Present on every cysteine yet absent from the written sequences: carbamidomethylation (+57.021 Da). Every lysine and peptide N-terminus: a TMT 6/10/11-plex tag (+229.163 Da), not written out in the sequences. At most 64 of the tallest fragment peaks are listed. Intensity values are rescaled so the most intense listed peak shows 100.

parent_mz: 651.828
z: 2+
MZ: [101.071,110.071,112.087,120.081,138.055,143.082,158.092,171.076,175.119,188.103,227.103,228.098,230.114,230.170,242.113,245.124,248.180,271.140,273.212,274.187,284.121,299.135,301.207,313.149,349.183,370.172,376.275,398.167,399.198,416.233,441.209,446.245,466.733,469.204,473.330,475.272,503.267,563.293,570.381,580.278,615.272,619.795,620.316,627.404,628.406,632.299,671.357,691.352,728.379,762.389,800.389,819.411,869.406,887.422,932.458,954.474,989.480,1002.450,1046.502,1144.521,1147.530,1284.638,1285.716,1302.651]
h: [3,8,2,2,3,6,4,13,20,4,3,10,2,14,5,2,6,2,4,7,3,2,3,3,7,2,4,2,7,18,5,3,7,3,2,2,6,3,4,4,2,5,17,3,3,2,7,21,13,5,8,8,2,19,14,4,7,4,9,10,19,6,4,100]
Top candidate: ADSPAGPESSR, probability 99%
Formula: C50[13C]4H88N15[15N]O21
Matched intensity: 49%
Cleavages seen: 7 of 10
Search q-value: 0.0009
Species: Homo sapiens
Ions assigned: 112.087 -> immonium R-NH3, 158.092 -> y1-NH3, 175.119 -> y1, 230.170 -> cleaved tag, 245.124 -> y2-NH3, 273.212 -> a1, 301.207 -> b1, 313.149 -> int. SPAG, 349.183 -> y3, 416.233 -> b2, 475.272 -> a3, 503.267 -> b3, 615.272 -> y6-NH3, 632.299 -> y6, 671.357 -> b5, 728.379 -> b6, 800.389 -> y8, 869.406 -> y9-H2O, 887.422 -> y9, 954.474 -> b8, 1002.450 -> y10, 1302.651 -> prec

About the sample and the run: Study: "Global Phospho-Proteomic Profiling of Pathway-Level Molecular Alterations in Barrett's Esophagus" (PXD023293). Sample species: Homo sapiens. Experimental condition: material: esophageal biopsy; multiplexed: Barrett's esophagus, paired adjacent normal and non-Barrett's control biopsies. Enzyme: trypsin. Acquired on Q Exactive HF-X. Fragment m/z values are singly charged equivalents where a charge could be assigned, and as recorded otherwise.